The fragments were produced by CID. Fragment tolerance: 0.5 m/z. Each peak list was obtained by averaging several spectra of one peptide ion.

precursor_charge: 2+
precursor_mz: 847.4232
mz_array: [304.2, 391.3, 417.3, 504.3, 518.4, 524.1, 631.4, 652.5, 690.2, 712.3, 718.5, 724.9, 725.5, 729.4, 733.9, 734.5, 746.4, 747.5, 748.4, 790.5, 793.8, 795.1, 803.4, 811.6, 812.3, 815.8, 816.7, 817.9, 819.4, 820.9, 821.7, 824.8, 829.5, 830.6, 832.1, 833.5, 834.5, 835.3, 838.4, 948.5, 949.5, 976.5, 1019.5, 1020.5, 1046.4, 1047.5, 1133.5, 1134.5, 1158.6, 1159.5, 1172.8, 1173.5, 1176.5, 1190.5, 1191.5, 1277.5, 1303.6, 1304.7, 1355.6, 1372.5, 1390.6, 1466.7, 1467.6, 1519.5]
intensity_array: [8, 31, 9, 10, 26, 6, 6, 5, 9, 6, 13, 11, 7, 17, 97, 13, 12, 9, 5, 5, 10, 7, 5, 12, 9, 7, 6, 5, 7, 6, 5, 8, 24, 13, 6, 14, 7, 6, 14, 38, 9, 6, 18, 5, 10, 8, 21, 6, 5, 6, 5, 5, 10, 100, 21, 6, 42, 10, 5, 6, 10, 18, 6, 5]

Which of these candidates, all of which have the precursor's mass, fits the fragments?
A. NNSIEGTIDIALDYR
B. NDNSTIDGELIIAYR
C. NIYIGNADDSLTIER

Answer: C
The matched b and y ions number 4 for A, 4 for B and 23 for C.

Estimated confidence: 0.99
Peak assignments:
- 304.2: y2 +ER
- 417.3: y3 +I
- 518.4: y4 +T
- 631.4: y5 +L
- 718.5: y6 +S
- 833.5: y7 +D
- 948.5: y8 +D
- 1019.5: y9 +A
- 1133.5: y10 +N
- 1190.5: y11 +G
- 1303.6: y12 +I
- 652.5: y12++
- 1466.7: y13 +Y
- 733.9: y13++
- 790.5: y14++ +I
- 391.3: b3 +NIY
- 504.3: b4 +I
- 746.4: b7 +GNA
- 976.5: b9 +DD
- 1176.5: b11 +SL
- 1277.5: b12 +T
- 1390.6: b13 +I
- 1173.5: y11-NH3
- 724.9: y13-H2O++
- 729.4: b7-NH3
- 1046.4: b10-NH3
- 1158.6: b11-H2O
- 1159.5: b11-NH3
- 838.4: parent-H2O++
- 834.5: y7 isotope
- 949.5: y8 isotope
- 1020.5: y9 isotope
- 1047.5: b10-NH3 isotope
- 1134.5: y10 isotope
- 1191.5: y11 isotope
- 1304.7: y12 isotope
- 1467.6: y13 isotope